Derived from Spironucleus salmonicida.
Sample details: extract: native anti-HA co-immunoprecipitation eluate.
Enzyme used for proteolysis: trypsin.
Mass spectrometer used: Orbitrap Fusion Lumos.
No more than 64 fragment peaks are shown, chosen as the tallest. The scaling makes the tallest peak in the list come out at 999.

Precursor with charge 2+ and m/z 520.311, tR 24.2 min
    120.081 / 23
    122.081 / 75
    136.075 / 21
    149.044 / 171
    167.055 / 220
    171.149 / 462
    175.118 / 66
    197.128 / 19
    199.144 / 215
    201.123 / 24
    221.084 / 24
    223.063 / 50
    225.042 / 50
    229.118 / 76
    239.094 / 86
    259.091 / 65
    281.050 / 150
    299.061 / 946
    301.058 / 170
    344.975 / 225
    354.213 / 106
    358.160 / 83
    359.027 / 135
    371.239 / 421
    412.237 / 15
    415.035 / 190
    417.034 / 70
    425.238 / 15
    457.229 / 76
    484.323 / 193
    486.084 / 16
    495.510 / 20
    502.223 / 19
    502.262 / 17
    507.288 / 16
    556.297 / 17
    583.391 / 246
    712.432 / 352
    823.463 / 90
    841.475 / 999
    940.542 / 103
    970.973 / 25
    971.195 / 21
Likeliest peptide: VVEEVIPVR
How sure: confident
Runners-up: -
Mods: none
Matched intensity: 57%
Bond coverage: 7 of 8
Precursor neutral mass: 1038.607 Da
Stretches of unproven order: P7-V8
Peak assignments:
- a2, 171.149
- y1, 175.118
- internal-PV, 197.128
- b2, 199.144
- internal-VE-CO, 201.123
- internal-VE, 229.118
- internal-EE, 259.091
- y3-NH3, 354.213
- internal-VEE, 358.160
- y3, 371.239
- y7-H2O(2+), 412.237
- b4, 457.229
- y4, 484.323
- b5, 556.297
- y5, 583.391
- y6, 712.432
- y7-H2O, 823.463
- y7, 841.475
- y8, 940.542